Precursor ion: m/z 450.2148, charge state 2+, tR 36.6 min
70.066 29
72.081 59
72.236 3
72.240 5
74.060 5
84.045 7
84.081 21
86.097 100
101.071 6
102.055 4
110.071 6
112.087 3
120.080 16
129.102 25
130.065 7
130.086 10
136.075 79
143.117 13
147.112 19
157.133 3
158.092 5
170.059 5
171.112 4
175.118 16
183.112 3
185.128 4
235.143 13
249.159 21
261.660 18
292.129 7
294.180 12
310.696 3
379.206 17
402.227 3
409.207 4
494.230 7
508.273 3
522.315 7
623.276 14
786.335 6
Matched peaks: {"y1 +R": 175.12, "y3 +FG": 379.21, "y4 +D": 494.23, "y5 +E": 623.28, "y6 +Y": 786.34, "y1-17": 158.09, "a2": 249.16, "imm E-18": 84.05, "imm L/I": 86.10, "imm E": 102.06, "imm R-17": 112.09, "imm F": 120.08, "imm Y": 136.08}
Sequences that fit:
* LYEDFGR | confident
Modifications: none
Molecular formula: C41H58N10O13
Mass error: -3.8 ppm
Bonds covered: 5 of 6
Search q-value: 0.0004
Protein match: Putative ABC-type transport system, ATPase component (NITMOv2_4056, A0A0K2GHL6)
Position in protein: 567-573
Protein's organism: Nitrospira moscoviensis
Precursor neutral mass: 898.415 Da

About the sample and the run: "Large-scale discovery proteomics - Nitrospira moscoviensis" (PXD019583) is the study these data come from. Biological source: Nitrospira moscoviensis. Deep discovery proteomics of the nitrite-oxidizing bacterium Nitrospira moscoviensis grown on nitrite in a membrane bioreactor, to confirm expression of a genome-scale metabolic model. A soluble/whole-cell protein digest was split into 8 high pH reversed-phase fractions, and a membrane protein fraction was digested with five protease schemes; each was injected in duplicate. Sample details: run type: fraction series; strain: M-1; genome: NZ_CP011801.1; material: cells; medium: NOB mineral salts medium with nitrite; setting: membrane bioreactor, steady state; extract: soluble protein fraction, high pH reversed-phase fractionated; fraction: high pH fraction 3. enzyme=trypsin. MS used: Q Exactive.